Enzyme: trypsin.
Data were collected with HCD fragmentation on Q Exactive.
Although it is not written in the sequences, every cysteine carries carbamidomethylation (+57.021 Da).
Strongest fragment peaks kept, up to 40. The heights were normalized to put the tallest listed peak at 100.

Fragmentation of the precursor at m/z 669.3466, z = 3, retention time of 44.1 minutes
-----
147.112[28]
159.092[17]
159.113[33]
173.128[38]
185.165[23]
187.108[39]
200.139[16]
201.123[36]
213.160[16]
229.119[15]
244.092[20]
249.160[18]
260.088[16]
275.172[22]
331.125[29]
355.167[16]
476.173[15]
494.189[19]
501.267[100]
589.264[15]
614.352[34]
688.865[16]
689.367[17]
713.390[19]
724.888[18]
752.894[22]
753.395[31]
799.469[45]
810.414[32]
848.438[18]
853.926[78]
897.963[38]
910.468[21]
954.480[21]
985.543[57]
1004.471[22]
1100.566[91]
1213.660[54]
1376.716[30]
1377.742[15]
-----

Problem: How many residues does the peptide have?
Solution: It contains 19 residues.

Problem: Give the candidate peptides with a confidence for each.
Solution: VSLSDGAYIDWGKLPEGAK
Confidence: 99%

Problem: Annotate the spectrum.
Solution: 147.112 -> y1; 275.172 -> y3; 501.267 -> y5; 614.352 -> y6; 799.469 -> y8; 985.543 -> y9; 1100.566 -> y10; 1213.660 -> y11; 1376.716 -> y12; 688.865 -> y12 2+; 752.894 -> y14 2+; 810.414 -> y15 2+; 853.926 -> y16 2+; 910.468 -> y17 2+; 187.108 -> b2; 753.395 -> b14 2+; 200.139 -> y2-H2O; 201.123 -> y2-NH3; 159.113 -> a2; 229.119 -> int. ID; 244.092 -> int. DGA; 260.088 -> int. SDG; 331.125 -> int. SDGA; 159.092 -> Imm-W; 689.367 -> y12 2+ isotope